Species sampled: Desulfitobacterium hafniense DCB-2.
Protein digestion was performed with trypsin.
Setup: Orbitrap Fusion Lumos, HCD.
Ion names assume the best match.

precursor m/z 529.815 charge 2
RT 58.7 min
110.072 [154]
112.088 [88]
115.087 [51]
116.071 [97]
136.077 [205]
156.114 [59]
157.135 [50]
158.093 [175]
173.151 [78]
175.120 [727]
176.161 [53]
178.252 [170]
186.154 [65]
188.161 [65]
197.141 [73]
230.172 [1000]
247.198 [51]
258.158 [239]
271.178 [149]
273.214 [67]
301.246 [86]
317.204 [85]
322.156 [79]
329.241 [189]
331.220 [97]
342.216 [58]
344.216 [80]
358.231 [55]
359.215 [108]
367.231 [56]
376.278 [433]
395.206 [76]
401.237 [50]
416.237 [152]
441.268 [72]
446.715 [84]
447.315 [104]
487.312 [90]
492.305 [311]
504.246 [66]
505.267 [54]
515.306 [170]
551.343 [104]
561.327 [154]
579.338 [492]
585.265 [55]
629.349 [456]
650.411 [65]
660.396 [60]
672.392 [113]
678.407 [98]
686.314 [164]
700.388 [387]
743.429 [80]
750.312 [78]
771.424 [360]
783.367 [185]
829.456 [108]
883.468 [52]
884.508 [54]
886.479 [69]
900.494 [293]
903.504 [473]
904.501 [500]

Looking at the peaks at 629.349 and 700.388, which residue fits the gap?
A residue mass of 71.037, that of alanine (A), matches the observed gap of 71.039.

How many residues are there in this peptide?
The peptide is 8 residues long.

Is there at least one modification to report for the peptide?
Yes. Mods: a TMT 6/10/11-plex tag on the N-terminus.

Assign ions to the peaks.
R-NH3 immonium: 112.088
y1-NH3: 158.093
y1: 175.120
whole tag: 230.172
y2-NH3: 271.178
a1: 331.220
y3-NH3: 342.216
b1: 359.215
b2: 416.237
a3: 487.312
b3: 515.306
b4: 629.349
a5: 672.392
b5: 700.388
a6: 743.429
b6: 771.424
b7: 884.508

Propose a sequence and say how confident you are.
  [+229.1629]-EGVNAALR (near certain)